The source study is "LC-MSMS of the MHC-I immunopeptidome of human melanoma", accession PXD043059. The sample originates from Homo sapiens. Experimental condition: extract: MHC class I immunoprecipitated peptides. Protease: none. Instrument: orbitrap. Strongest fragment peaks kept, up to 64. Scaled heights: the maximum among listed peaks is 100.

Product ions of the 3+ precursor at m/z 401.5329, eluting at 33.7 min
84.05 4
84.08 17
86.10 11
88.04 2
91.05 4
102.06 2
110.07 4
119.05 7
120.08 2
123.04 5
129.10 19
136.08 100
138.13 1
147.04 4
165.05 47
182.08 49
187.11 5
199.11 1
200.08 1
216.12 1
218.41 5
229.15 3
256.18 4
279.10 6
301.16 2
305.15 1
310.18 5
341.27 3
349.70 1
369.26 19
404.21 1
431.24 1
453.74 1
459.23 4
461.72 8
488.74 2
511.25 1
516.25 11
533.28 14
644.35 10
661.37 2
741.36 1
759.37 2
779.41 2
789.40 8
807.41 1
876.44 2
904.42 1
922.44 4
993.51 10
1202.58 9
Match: SGRSAGKYDVY - very strong
Mods: none | Chemical formula: C52H79N15O18 | Theoretical neutral mass: 1201.5728 Da | Precursor mass error: +3.4 ppm | Share of listed intensity explained: 55% | Bonds covered: 7 of 10 | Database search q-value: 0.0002 | Species: Homo sapiens | Measured neutral mass: 1201.577 Da | Stretches of unproven order: S1-R3, S4-A5
Peaks accounted for:
ion	m/z
immonium K-NH3	84.08
immonium D	88.04
immonium Y	136.08
y1	182.08
internal YD	279.10
b3	301.16
b8++	404.21
a5	431.24
b5	459.23
b9++	461.72
b10++	511.25
b6	516.25
b7	644.35
a8	779.41
b8-H2O	789.40
b8	807.41
b9-H2O	904.42
b9	922.44
parent	1202.58